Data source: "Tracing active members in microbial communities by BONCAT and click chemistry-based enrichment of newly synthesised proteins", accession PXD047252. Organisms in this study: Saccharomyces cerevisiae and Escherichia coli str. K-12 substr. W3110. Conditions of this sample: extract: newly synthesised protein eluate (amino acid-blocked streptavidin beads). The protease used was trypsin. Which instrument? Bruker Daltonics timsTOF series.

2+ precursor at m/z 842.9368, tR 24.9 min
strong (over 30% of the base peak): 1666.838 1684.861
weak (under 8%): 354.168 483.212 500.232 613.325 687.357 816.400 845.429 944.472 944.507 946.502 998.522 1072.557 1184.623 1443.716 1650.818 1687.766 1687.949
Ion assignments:
354.168  b3-NH3
483.212  b4-NH3
500.232  b4
613.325  b5
687.357  y5
816.400  y6
944.507  y7
998.522  b8
1072.557  y8
1443.716  y11
1684.861  parent
Likeliest peptide: QIEELQKEWTQPR
How sure: probable, 90%
Mods: none | Chemical formula: C74H117N21O24 | Monoisotopic mass: 1683.8580 Da | Precursor error: +0.6 ppm | Bond coverage: 6 of 12 | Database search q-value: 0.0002 | Protein match: Isocitrate lyase (aceA, P0A9G6) | Protein's organism: Escherichia coli | Specificity: one end was not made by the enzyme | Residues the ladder does not order: Q1-I2, W9-R13